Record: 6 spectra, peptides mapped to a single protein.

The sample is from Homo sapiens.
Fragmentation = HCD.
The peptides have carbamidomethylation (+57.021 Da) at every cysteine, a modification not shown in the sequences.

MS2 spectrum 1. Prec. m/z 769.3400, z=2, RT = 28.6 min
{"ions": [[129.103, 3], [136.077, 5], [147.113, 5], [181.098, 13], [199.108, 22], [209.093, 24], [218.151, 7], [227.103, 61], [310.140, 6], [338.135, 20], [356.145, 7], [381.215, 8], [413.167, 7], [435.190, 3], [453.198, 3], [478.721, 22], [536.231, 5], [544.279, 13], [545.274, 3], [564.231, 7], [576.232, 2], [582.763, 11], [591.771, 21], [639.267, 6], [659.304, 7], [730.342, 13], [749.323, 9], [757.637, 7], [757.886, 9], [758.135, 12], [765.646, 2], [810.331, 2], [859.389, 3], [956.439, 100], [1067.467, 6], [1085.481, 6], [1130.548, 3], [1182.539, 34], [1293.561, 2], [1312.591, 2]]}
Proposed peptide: EPEPEPEADYYAK
Reliability: 99%
Assigned peaks: 147.113 -> y1; 218.151 -> y2; 381.215 -> y3; 544.279 -> y4; 659.304 -> y5; 730.342 -> y6; 859.389 -> y7; 956.439 -> y8; 478.721 -> y8²⁺; 1085.481 -> y9; 1182.539 -> y10; 591.771 -> y10²⁺; 227.103 -> b2; 356.145 -> b3; 453.198 -> b4; 129.103 -> y1-H2O; 1067.467 -> y9-H2O; 582.763 -> y10-H2O²⁺; 1293.561 -> y11-H2O; 209.093 -> b2-H2O; 338.135 -> b3-H2O; 435.190 -> b4-H2O; 564.231 -> b5-H2O; 199.108 -> a2; 413.167 -> internal PEAD; 576.232 -> internal PEADY; 639.267 -> internal PEPEAD; 136.077 -> immonium Y

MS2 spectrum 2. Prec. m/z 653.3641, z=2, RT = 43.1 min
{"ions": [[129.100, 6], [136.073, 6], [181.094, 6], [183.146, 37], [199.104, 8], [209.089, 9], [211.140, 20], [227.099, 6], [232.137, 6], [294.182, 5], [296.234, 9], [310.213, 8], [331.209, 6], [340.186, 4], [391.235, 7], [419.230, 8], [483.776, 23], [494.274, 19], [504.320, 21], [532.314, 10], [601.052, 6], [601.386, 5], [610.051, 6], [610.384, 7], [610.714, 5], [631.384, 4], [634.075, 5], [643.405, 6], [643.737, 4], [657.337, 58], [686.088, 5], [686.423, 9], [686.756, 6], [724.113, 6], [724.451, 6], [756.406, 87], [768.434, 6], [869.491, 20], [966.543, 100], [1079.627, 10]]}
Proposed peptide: EPLPIVYYVGR
Reliability: 99%
Assigned peaks: 331.209 -> y3; 494.274 -> y4; 657.337 -> y5; 756.406 -> y6; 869.491 -> y7; 966.543 -> y8; 483.776 -> y8²⁺; 1079.627 -> y9; 340.186 -> b3; 419.230 -> b4-H2O; 532.314 -> b5-H2O; 631.384 -> b6-H2O; 310.213 -> internal PIV

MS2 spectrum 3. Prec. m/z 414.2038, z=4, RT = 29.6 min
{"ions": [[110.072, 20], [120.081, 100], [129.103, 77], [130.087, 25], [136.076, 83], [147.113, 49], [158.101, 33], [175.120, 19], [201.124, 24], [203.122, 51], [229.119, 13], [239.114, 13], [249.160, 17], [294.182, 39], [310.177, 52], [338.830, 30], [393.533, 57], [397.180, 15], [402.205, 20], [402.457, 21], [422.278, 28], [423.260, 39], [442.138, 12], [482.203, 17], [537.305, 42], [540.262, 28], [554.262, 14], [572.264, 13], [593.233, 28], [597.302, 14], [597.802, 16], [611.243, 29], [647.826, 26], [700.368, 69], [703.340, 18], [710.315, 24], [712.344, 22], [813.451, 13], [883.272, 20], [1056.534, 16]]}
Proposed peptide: MVETHNEIYDKFK
Reliability: 99%
Assigned peaks: 147.113 -> y1; 294.182 -> y2; 422.278 -> y3; 537.305 -> y4; 700.368 -> y5; 813.451 -> y6; 1056.534 -> y8; 597.302 -> y9²⁺; 647.826 -> y10²⁺; 712.344 -> y11²⁺; 129.103 -> y1-H2O; 130.087 -> y1-NH3; 703.340 -> y11-H2O²⁺; 203.122 -> a2; 201.124 -> internal VE-CO; 229.119 -> internal VE; 239.114 -> internal TH; 482.203 -> internal ETHN; 554.262 -> internal YDKF; 110.072 -> immonium H; 120.081 -> immonium F; 136.076 -> immonium Y; 597.802 -> y9²⁺ isotope

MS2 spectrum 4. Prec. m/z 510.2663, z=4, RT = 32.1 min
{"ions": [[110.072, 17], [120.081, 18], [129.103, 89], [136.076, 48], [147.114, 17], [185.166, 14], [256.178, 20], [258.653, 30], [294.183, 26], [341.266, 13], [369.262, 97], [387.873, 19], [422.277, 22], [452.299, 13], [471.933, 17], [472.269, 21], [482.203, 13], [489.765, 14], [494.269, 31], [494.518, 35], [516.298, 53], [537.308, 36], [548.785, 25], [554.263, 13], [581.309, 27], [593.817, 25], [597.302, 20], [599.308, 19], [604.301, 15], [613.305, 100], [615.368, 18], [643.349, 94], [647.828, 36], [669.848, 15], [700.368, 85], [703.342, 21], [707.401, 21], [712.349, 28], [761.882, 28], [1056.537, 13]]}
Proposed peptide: RVLM[+15.9949]VETHNEIYDKFK
Reliability: 99%
Assigned peaks: 147.114 -> y1; 294.183 -> y2; 422.277 -> y3; 537.308 -> y4; 700.368 -> y5; 1056.537 -> y8; 597.302 -> y9²⁺; 647.828 -> y10²⁺; 712.349 -> y11²⁺; 761.882 -> y12²⁺; 256.178 -> b2; 369.262 -> b3; 516.298 -> b4; 258.653 -> b4²⁺; 615.368 -> b5; 548.785 -> b9²⁺; 613.305 -> b10²⁺; 669.848 -> b11²⁺; 129.103 -> y1-H2O; 703.342 -> y11-H2O²⁺; 452.299 -> b4-CH4SO; 604.301 -> b10-H2O²⁺; 341.266 -> a3; 494.269 -> precursor-CH4SO⁴⁺; 482.203 -> internal ETHN; 554.263 -> internal YDKF; 110.072 -> immonium H; 120.081 -> immonium F; 136.076 -> immonium Y; 494.518 -> precursor-CH4SO⁴⁺ isotope

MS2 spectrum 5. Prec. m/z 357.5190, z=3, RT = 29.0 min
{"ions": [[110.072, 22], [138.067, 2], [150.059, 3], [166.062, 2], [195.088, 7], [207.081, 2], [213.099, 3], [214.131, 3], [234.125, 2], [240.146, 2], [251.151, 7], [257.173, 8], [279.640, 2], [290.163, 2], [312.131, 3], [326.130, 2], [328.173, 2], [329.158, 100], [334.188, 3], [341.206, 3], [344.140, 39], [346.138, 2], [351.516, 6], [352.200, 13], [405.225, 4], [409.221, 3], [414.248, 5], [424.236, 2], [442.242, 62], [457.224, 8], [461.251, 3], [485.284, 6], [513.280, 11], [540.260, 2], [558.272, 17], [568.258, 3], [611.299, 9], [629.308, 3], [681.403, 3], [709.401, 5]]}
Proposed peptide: RGDLATIHGM
Reliability: 99%
Assigned peaks: 150.059 -> y1; 207.081 -> y2; 344.140 -> y3; 457.224 -> y4; 558.272 -> y5; 279.640 -> y5²⁺; 629.308 -> y6; 214.131 -> b2; 329.158 -> b3; 442.242 -> b4; 513.280 -> b5; 461.251 -> b9²⁺; 326.130 -> y3-H2O; 540.260 -> y5-H2O; 611.299 -> y6-H2O; 312.131 -> b3-NH3; 424.236 -> b4-H2O; 709.401 -> b7-H2O; 414.248 -> a4; 485.284 -> a5; 351.516 -> precursor-H2O³⁺; 195.088 -> internal HG; 251.151 -> internal IH; 334.188 -> internal TIH-H2O; 352.200 -> internal TIH; 409.221 -> internal TIHG; 110.072 -> immonium H

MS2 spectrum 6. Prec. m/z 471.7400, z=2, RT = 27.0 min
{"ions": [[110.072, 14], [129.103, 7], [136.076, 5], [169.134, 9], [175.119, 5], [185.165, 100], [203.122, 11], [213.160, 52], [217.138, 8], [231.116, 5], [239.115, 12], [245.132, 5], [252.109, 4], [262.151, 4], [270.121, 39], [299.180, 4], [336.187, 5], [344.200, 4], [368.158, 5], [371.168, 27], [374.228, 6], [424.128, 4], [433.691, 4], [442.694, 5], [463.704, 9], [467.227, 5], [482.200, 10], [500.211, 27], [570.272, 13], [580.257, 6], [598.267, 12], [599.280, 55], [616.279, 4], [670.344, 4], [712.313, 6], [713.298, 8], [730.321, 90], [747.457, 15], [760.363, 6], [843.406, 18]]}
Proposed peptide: VLMVETHN
Reliability: 99%
Assigned peaks: 270.121 -> y2; 371.168 -> y3; 500.211 -> y4; 599.280 -> y5; 730.321 -> y6; 843.406 -> y7; 213.160 -> b2; 344.200 -> b3; 252.109 -> y2-H2O; 482.200 -> y4-H2O; 712.313 -> y6-H2O; 713.298 -> y6-NH3; 185.165 -> a2; 203.122 -> internal MV-CO; 217.138 -> internal LM-CO; 231.116 -> internal MV; 239.115 -> internal TH; 245.132 -> internal LM; 368.158 -> internal ETH; 467.227 -> internal VETH; 110.072 -> immonium H

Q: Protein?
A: Transforming growth factor beta-1 proprotein (TGFB1, P01137).

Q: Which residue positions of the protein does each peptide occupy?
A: EPEPEPEADYYAK (94-106), RVLMVETHNEIYDKFK (110-125), VLMVETHN (111-118), MVETHNEIYDKFK (113-125), RGDLATIHGM (244-253), EPLPIVYYVGR (362-372).

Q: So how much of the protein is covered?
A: 13% (50 of 390 residues).